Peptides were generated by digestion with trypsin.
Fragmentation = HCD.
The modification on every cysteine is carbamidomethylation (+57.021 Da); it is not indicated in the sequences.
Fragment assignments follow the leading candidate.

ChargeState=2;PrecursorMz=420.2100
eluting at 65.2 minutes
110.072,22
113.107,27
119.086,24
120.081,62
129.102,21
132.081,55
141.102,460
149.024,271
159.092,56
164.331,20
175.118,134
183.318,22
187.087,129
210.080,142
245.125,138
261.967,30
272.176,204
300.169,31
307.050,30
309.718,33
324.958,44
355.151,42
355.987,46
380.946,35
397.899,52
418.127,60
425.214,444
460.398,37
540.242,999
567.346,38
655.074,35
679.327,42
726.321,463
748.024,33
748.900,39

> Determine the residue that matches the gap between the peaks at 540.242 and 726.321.
Subtraction gives 186.079, which matches the residue mass of tryptophan (W) (186.079).

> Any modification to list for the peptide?
None.

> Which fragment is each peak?
540.242 -> y4 | 726.321 -> y5 | 425.214 -> y3 | 272.176 -> a2 | 245.125 -> y2-NH3 | 175.118 -> y1 | 159.092 -> immonium W | 355.151 -> y5-NH3²⁺ | 300.169 -> b2

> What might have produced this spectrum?
LWDYSR, 90%